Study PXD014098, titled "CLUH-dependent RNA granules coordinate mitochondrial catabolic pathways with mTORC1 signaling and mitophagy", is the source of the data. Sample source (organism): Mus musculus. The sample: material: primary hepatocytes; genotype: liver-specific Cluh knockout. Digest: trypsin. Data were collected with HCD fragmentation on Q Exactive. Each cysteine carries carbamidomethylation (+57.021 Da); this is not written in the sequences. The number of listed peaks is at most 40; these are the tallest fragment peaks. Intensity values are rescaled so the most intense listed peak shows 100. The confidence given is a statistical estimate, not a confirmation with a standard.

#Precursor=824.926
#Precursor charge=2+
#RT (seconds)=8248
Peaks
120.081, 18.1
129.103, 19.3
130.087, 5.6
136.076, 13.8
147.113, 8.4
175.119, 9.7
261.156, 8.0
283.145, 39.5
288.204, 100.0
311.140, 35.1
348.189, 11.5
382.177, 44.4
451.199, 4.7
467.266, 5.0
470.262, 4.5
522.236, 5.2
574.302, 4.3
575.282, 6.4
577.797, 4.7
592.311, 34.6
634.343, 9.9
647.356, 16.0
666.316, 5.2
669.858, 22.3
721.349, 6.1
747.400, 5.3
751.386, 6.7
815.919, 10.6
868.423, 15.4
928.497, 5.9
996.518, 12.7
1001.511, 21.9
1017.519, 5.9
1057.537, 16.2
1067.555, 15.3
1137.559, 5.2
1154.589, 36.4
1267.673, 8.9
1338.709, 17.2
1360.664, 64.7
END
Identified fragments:
* 147.113 = y1 +K
* 261.156 = y2 +N
* 348.189 = y3 +S
* 592.311 = y5 +PF
* 721.349 = y6 +E
* 868.423 = y7 +F
* 996.518 = y8 +K
* 1067.555 = y9 +A
* 1267.673 = y11 +LS
* 634.343 = y11++
* 1338.709 = y12 +A
* 669.858 = y12++
* 751.386 = y13++ +Y
* 311.140 = b2 +FY
* 382.177 = b3 +A
* 928.497 = b8
* 1057.537 = b9 +E
* 1154.589 = b10 +P
* 577.797 = b10++
* 129.103 = y1-H2O
* 130.087 = y1-NH3
* 574.302 = y5-H2O
* 575.282 = y5-NH3
* 1137.559 = b10-NH3
* 283.145 = a2
* 815.919 = precursor-H2O++
* 120.081 = immonium F
* 136.076 = immonium Y
Interpretation: FYALSAKFEPFSNK
Estimated confidence: confident, 99%
Formula: C80H113N17O21
Calculated mass: 1647.8297 Da
Intensity explained: 64%
Bonds covered: 12 of 13
From protein: Calreticulin (Calr, P14211)
Neutral mass: 1647.837 Da
Order taken from the database: L4-S5